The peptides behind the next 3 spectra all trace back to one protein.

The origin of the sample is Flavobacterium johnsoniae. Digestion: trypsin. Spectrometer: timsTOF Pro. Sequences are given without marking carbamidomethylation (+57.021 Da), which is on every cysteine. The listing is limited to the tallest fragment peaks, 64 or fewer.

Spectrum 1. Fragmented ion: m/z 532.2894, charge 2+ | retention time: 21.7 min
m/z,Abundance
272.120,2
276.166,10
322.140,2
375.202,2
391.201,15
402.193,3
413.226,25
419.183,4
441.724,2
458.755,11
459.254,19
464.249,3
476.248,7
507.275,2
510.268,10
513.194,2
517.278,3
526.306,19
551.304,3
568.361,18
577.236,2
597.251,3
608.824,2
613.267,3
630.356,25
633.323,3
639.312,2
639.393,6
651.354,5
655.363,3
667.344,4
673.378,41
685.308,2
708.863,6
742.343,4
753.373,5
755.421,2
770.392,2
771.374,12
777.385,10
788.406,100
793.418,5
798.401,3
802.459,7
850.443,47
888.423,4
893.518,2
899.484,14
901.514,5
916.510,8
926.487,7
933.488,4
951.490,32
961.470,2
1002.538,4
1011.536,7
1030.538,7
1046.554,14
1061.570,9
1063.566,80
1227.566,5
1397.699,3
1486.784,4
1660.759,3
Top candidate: FKDFLTHR [0.99]
Annotation:
| m/z | ion |
|---|---|
| 276.166 | b(2) |
| 391.201 | b(3) |
| 413.226 | y(3) |
| 458.755 | y(7)^2 |
| 526.306 | y(4) |
| 651.354 | b(5) |
| 655.363 | y(5)-H2O |
| 673.378 | y(5) |
| 770.392 | y(6)-H2O |
| 771.374 | y(6)-NH3 |
| 788.406 | y(6) |
| 899.484 | y(7)-NH3 |
| 916.510 | y(7) |
| 1063.566 | parent |

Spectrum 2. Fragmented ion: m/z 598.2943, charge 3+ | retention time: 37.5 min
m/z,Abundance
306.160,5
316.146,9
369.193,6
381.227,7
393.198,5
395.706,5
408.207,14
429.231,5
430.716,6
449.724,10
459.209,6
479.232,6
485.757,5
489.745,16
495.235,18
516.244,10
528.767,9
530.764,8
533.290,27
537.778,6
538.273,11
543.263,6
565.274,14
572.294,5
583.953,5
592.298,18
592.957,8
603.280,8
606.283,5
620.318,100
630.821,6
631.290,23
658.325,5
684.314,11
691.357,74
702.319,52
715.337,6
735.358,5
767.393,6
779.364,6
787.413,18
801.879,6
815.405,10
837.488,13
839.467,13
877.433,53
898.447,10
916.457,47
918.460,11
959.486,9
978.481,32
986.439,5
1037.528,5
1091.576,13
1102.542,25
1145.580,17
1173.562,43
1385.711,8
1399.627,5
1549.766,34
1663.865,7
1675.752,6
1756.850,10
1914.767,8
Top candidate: DKYSHALTWASNIMR [0.99]
Annotation:
| m/z | ion |
|---|---|
| 306.160 | y(2) |
| 316.146 | b(5)^2 |
| 408.207 | b(7)^2 |
| 430.716 | y(7)-NH3^2 |
| 449.724 | b(8)-H2O^2 |
| 489.745 | y(8)^2 |
| 533.290 | y(4) |
| 537.778 | y(9)-NH3^2 |
| 543.263 | b(9)-NH3^2 |
| 592.298 | parent-H2O^3 |
| 620.318 | y(5) |
| 631.290 | b(5) |
| 684.314 | b(6)-H2O |
| 691.357 | y(6) |
| 702.319 | b(6) |
| 735.358 | b(13)-H2O^2 |
| 787.413 | a(7) |
| 815.405 | b(7) |
| 877.433 | y(7) |
| 898.447 | b(8)-H2O |
| 916.457 | b(8) |
| 978.481 | y(8) |
| 1091.576 | y(9) |
| 1102.542 | b(9) |
| 1145.580 | y(10)-NH3 |
| 1173.562 | b(10) |
| 1549.766 | y(13) |

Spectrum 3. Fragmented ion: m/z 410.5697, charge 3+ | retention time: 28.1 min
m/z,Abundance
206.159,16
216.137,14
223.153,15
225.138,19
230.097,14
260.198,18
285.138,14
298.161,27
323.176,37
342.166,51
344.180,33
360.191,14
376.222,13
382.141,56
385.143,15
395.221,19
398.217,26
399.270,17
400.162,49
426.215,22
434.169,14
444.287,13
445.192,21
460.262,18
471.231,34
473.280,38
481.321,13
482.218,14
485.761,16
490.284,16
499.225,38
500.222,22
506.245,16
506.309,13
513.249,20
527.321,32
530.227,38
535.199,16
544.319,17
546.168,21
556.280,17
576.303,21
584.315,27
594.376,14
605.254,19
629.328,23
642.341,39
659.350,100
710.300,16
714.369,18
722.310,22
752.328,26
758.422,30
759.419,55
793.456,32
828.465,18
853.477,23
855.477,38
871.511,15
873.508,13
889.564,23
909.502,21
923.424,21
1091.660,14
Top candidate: KTEIVDFHLK [0.95]
Annotation:
| m/z | ion |
|---|---|
| 260.198 | y(2) |
| 342.166 | b(3)-NH3 |
| 485.761 | b(8)^2 |
| 544.319 | y(4) |
| 659.350 | y(5) |
| 758.422 | y(6) |
| 853.477 | y(7)-H2O |
| 871.511 | y(7) |

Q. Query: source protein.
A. Phenylacetate-CoA ligase (SAMN05444388_101906, A0A1M5HL63).

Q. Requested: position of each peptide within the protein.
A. KTEIVDFHLK (42-51), DKYSHALTWASNIMR (114-128), FKDFLTHR (159-166).

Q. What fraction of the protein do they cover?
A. 8% of the protein: 33 of 436 residues.